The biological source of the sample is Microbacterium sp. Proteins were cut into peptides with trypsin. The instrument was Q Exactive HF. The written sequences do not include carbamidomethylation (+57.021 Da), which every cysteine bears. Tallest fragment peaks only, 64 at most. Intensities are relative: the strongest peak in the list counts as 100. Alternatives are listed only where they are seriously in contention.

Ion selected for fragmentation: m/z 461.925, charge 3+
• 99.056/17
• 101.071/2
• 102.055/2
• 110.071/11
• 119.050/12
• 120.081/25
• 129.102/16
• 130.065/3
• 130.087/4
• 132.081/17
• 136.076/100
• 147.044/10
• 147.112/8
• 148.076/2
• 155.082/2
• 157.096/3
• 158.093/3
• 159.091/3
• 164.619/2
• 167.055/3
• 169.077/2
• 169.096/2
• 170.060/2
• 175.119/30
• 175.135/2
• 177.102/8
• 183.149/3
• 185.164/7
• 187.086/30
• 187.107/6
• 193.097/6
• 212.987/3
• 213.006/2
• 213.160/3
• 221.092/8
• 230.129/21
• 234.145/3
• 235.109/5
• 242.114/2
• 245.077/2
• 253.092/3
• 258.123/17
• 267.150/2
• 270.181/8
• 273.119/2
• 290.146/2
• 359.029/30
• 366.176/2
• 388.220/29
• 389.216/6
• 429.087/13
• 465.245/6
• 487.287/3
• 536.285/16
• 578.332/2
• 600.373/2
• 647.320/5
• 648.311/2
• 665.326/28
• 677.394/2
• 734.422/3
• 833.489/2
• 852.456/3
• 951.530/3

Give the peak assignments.
y1 (147.112), y2 (234.145), y4 (388.220), y5 (487.287), y6 (600.373), y8 (852.456), y9 (951.530), b2 (221.092), y1-H2O (129.102), y1-NH3 (130.087), a2 (193.097), internal-PGS (242.114), internal-GVL (270.181), internal-DHL (366.176), internal-LVDH (465.245), imm. H (110.071), imm. Y (136.076)

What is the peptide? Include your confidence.
YGVLVDHLVPGSK
Probability correct: 0.99

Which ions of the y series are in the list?
y1, y2, y4, y5, y6, y8 and y9.

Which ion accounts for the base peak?
The peak at m/z 136.076 is imm. Y: the immonium ion of tyrosine.

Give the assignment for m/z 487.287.
That's y5 at m/z 487.287, in other words the last 5 residues (VPGSK), charge 1+.

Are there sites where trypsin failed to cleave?
None present.